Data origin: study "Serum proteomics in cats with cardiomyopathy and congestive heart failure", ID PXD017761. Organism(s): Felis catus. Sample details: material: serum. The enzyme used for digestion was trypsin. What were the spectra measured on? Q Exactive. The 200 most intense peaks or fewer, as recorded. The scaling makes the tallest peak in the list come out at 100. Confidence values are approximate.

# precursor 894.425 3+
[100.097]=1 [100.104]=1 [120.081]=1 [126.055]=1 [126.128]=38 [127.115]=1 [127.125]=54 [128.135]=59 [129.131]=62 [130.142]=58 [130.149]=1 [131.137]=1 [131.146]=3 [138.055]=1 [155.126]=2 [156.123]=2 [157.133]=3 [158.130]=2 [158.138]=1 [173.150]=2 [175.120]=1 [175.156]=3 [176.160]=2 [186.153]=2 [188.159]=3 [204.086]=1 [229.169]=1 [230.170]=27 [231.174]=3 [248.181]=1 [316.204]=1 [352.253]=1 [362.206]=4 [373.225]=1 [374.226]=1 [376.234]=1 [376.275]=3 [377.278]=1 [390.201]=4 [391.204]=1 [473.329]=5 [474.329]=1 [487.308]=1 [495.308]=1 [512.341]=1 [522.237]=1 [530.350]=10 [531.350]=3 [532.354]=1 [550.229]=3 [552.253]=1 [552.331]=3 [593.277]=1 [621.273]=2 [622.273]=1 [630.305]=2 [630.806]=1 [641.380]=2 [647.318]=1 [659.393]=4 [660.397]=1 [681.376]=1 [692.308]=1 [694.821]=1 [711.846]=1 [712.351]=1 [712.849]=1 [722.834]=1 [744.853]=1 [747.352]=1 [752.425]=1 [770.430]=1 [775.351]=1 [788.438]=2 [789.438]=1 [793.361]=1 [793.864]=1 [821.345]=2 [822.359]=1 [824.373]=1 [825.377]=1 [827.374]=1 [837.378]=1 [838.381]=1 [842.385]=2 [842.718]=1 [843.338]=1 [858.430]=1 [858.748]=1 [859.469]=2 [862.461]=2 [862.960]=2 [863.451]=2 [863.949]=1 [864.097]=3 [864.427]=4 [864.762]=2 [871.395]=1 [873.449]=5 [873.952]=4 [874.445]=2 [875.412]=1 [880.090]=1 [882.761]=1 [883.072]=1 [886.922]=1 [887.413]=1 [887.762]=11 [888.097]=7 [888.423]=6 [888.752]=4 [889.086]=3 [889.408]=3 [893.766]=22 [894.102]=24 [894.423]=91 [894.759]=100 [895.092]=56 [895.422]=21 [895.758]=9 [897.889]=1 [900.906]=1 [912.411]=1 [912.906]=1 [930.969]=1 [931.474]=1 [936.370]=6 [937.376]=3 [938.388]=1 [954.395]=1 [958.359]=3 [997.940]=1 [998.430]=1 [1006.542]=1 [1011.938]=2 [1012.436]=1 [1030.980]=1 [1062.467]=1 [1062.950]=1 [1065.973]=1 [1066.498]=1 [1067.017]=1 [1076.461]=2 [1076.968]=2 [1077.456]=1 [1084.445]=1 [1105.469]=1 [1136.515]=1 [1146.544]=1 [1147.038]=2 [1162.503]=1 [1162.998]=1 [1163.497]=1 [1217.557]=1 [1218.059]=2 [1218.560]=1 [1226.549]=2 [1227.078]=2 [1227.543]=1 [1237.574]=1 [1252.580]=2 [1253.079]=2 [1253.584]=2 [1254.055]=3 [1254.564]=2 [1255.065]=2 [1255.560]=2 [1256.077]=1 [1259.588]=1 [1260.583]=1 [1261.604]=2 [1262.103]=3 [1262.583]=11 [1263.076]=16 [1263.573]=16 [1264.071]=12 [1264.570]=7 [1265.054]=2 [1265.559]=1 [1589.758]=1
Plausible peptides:
1. [+229.1629]-C[+57.0215]C[+57.0215]AAEDK[+229.1629]EAC[+57.0215]FAEEGPK[+229.1629] plus a sodium ion in place of a proton (+21.982 Da), site not determined (90%)
Protein match: Albumin (ALB, P49064)
Ion assignments:
m/z 376.275: y1+
m/z 473.329: y2+
m/z 530.350: y3+
m/z 659.393: y4+
m/z 1259.588: y9+
m/z 630.305: y9++
m/z 694.821: y10++
m/z 873.449: y11++
m/z 930.969: y12++
m/z 1146.544: y16++
m/z 390.201: b1+
m/z 550.229: b2+
m/z 621.273: b3+
m/z 692.308: b4+
m/z 821.345: b5+
m/z 936.370: b6+
m/z 647.318: b7++
m/z 711.846: b8++
m/z 747.352: b9++
m/z 827.374: b10++
m/z 900.906: b11++
m/z 1011.938: b13++
m/z 1076.461: b14++
m/z 512.341: y3-H2O+
m/z 641.380: y4-H2O+
m/z 863.451: y6-H2O+
m/z 362.206: a1+
m/z 522.237: a2+
m/z 593.277: a3+
m/z 894.423: precursor+++
m/z 120.081: immonium F
m/z 230.170: tag ion
m/z 126.128: reporter ion
m/z 127.125: reporter ion
m/z 128.135: reporter ion
m/z 129.131: reporter ion
m/z 130.142: reporter ion
m/z 131.137: reporter ion
m/z 131.146: reporter ion
m/z 231.174: tag ion isotope
m/z 377.278: y1+ isotope
m/z 391.204: b1+ isotope
m/z 474.329: y2+ isotope
m/z 531.350: y3+ isotope
m/z 532.354: y3+ 2nd isotope
m/z 622.273: b3+ isotope
m/z 630.806: y9++ isotope
m/z 660.397: y4+ isotope
m/z 712.351: b8++ isotope
m/z 712.849: b8++ 2nd isotope
m/z 873.952: y11++ isotope
m/z 894.759: precursor+++ isotope
m/z 895.092: precursor+++ 2nd isotope
m/z 895.422: precursor+++ 3rd isotope
m/z 931.474: y12++ isotope
m/z 937.376: b6+ isotope
m/z 938.388: b6+ 2nd isotope
m/z 1012.436: b13++ isotope
m/z 1076.968: b14++ isotope
m/z 1147.038: y16++ isotope
m/z 1260.583: y9+ isotope